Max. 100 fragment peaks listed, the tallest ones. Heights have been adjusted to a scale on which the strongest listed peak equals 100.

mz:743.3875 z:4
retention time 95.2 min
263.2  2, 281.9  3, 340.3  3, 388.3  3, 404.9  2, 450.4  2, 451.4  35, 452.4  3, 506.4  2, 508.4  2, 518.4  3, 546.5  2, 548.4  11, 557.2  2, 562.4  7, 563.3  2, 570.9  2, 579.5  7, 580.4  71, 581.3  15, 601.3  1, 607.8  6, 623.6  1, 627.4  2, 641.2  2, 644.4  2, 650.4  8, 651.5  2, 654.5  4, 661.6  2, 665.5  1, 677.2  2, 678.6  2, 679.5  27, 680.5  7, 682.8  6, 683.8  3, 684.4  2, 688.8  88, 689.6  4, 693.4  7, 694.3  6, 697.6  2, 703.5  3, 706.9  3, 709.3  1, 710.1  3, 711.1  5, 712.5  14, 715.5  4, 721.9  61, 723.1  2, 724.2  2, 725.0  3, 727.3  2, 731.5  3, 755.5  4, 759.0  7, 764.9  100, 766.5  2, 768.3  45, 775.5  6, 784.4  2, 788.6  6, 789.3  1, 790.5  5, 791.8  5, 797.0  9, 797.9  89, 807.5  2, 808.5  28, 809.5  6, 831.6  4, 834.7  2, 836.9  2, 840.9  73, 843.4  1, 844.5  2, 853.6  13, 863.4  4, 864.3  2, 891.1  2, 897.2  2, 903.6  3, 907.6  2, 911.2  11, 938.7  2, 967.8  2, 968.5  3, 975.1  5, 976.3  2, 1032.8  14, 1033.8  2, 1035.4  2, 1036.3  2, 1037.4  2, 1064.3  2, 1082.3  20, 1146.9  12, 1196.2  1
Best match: [+304.2071]-DLSQDIHGHLGDIDQDVEVEK[+304.2071]
Certainty: 98%
Formula: C115[13C]14H206N30[15N]4O45; Precursor error: -0.6 ppm; Cleavages seen: 11 of 20; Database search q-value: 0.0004; Species: Homo sapiens; Neutral mass: 2969.521 Da; Order taken from the database: D1-D5, I6-L10, G11-D12
Fragment assignments: 451.4: y1, 580.4: y2, 679.5: y3, 808.5: y4, 907.6: y5, 863.4: b5, 711.1: b10^2+, 797.0: b12^2+, 853.6: b13^2+, 911.2: b14^2+, 975.1: b15^2+, 650.4: b15^3+, 1032.8: b16^2+, 688.8: b16^3+, 1082.3: b17^2+, 721.9: b17^3+, 1146.9: b18^2+, 764.9: b18^3+, 797.9: b19^3+, 840.9: b20^3+, 562.4: y2-18, 661.6: y3-18, 790.5: y4-18, 548.4: b7-18^2+, 452.4: y1 iso1, 563.3: y2-18 iso1, 581.3: y2 iso1, 680.5: y3 iso1, 809.5: y4 iso1, 864.3: b5 iso1

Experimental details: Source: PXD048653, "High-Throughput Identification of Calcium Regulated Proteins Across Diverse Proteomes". Species sampled: Homo sapiens. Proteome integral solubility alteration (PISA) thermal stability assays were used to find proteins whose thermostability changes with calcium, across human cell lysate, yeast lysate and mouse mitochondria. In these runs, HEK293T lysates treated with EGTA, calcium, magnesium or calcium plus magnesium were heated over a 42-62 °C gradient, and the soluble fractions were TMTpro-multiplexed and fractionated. Recorded for this sample: strain: HEK293T; material: cell lysate, soluble fraction after heating; treatment: thermal gradient 42-62 °C (PISA); fraction: 3. Enzymatic digestion was performed using trypsin. MS instrument: Orbitrap Eclipse | fragmentation: CID. Low-resolution MS/MS; allow 0.5 m/z on fragment masses.